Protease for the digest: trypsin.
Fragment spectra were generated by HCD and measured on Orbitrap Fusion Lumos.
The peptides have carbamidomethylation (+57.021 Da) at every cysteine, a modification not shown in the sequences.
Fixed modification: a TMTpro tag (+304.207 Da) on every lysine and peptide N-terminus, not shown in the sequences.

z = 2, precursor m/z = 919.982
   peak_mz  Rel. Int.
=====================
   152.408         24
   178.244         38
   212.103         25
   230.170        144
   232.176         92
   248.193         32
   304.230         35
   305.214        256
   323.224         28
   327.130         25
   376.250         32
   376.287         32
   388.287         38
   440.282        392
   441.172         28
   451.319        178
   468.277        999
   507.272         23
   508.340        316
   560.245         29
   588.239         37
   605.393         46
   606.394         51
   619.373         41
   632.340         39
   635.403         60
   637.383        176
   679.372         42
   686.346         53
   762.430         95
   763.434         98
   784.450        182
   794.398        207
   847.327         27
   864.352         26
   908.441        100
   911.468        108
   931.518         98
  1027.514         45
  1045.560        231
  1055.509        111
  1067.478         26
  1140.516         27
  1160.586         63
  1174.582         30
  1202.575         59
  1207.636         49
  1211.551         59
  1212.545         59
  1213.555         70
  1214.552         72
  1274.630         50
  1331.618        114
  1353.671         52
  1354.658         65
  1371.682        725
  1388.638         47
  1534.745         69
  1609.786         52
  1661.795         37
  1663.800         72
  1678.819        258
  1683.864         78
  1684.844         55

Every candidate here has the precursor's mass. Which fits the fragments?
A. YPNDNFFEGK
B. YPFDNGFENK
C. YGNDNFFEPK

A: YPNDNFFEGK.

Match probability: 0.99
Peaks accounted for: 468.28: b1, 1371.68: y9, 440.28: a1, 508.34: y2, 305.21: tag ion, 1045.56: y6, 794.40: b4, 784.45: y4, 451.32: y1, 637.38: y3, 1331.62: b8, 1055.51: b6, 911.47: p-NH3²⁺, 908.44: b5, 931.52: y5, 1354.66: y9-NH3, 1160.59: y7, 1202.58: b7, 686.35: y9²⁺, 1353.67: y9-H2O, 1274.63: y8, 1388.64: b9, 1027.51: a6, 679.37: b3, 619.37: y3-H2O, 588.24: internal-PNDNF, 1174.58: a7, 441.17: internal-PNDN, 327.13: internal-PND, 212.10: internal-PN